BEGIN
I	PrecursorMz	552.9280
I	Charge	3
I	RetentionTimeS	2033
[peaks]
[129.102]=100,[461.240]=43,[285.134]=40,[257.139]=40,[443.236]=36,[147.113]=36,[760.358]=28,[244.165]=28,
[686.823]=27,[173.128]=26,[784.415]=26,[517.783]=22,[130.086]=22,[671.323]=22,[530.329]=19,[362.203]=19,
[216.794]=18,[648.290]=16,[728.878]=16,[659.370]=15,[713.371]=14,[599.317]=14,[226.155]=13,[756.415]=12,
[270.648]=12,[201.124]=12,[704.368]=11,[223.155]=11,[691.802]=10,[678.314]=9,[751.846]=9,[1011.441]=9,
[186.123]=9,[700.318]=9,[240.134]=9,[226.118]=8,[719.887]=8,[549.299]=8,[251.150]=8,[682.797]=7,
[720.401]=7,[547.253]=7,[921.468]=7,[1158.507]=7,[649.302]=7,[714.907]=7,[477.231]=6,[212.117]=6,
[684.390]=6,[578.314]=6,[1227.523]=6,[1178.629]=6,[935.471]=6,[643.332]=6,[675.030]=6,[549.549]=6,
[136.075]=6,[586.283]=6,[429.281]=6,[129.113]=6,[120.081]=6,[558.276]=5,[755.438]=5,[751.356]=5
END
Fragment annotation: y1 +K at 147.113 | y3 +SQ at 362.203 | y4 +D at 477.231 | y11(2+) at 686.823 | y12(2+) +F at 760.358 | b2 +HF at 285.134 | b5 +GML at 586.283 | b10(2+) at 648.290 | b11(2+) +S at 691.802 | y1-H2O at 129.102 | y1-NH3 at 130.086 | y10-H2O(2+) at 649.302 | y11-NH3(2+) at 678.314 | y12-H2O(2+) at 751.356 | y12-NH3(2+) at 751.846 | b11-H2O(2+) at 682.797 | a2 at 257.139 | p-NH3(3+) at 547.253 | immonium F at 120.081 | immonium R at 129.113
Possible peptides:
* HFGMLHRWDDSQK [firm]
Mods: none | Chemical formula: C73H105N23O20S | Calculated monoisotopic mass: 1655.7627 Da | Precursor error: -0.3 ppm | Cleavages seen: 7 of 12 | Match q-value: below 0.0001 | Residues the ladder does not order: G3-L5, H6-D9
Further peaks fit a co-eluting peptide: RTGQPMIHIYLDKETGKPK, charge 4, m/z 553.80; its peaks: y2 at 244.165 | y4 at 429.281 | b4 at 443.236 | y5 at 530.329 | y6 at 659.370 | b7 at 784.415 | b8 at 921.468

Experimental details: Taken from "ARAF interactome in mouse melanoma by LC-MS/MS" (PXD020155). The origin of the sample is Mus musculus. The sample: strain: NRAS-mutated mouse melanoma cells; material: cultured melanoma cells; medium: HAM F-12 with 10% fetal bovine serum; extract: anti-ARAF immunoprecipitation, on-bead tryptic digest. The peptides result from digestion with trypsin. Spectra were acquired by HCD fragmentation; the instrument was Q Exactive HF-X.